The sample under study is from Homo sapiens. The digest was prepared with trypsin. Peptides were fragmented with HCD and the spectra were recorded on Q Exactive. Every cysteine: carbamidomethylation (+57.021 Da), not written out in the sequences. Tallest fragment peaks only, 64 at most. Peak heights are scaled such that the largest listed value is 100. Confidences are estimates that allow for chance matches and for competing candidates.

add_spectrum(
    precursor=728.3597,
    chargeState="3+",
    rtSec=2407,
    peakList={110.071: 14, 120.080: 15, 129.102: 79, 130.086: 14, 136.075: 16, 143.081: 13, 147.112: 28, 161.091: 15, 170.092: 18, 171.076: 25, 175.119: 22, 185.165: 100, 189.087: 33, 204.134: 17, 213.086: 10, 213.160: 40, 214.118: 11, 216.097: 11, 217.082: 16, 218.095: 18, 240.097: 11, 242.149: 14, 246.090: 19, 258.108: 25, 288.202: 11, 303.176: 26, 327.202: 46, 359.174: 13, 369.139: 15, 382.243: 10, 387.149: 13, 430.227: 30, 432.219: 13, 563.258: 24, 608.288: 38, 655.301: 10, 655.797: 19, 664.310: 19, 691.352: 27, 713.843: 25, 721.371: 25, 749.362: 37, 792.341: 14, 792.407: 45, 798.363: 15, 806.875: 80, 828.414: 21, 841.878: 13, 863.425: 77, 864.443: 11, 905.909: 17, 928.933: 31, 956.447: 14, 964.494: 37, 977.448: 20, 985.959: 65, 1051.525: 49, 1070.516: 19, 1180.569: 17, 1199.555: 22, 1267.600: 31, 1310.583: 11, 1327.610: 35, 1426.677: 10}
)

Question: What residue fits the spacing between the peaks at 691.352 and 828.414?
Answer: Peak-to-peak difference 137.062; matches histidine (H), residue mass 137.059.

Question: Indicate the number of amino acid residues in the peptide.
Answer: 18 amino acid residues.

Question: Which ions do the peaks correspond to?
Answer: 175.119 is y1 +R, 303.176 is y2 +Q, 432.219 is y3 +E, 563.258 is y4 +M, 691.352 is y5 +K, 828.414 is y6 +H, 1070.516 is y8 +NQ, 1199.555 is y9 +E, 1327.610 is y10 +Q, 664.310 is y10^2, 1426.677 is y11 +V, 713.843 is y11^2, 749.362 is y12^2 +A, 806.875 is y13^2 +D, 863.425 is y14^2 +L, 928.933 is y15^2 +M, 985.959 is y16^2 +N, 213.160 is b2 +LV, 327.202 is b3 +N, 1310.583 is y10-17, 655.301 is y10-18^2, 655.797 is y10-17^2, 798.363 is y13-17^2, 977.448 is y16-17^2, 185.165 is a2, 214.118 is int. VN, 218.095 is int. NM-28, 240.097 is int. QE-18, 246.090 is int. NM, 258.108 is int. QE, 359.174 is int. NML, 110.071 is immonium H

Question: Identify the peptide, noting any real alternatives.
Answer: LVNMLDAVQENQHKMEQR (firm, 99%)

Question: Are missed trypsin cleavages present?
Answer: 1, C-terminal to K14.

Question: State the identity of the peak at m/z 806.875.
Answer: m/z 806.875 represents y13^2, namely the last 13 residues (DAVQENQHKMEQR), charge 2+.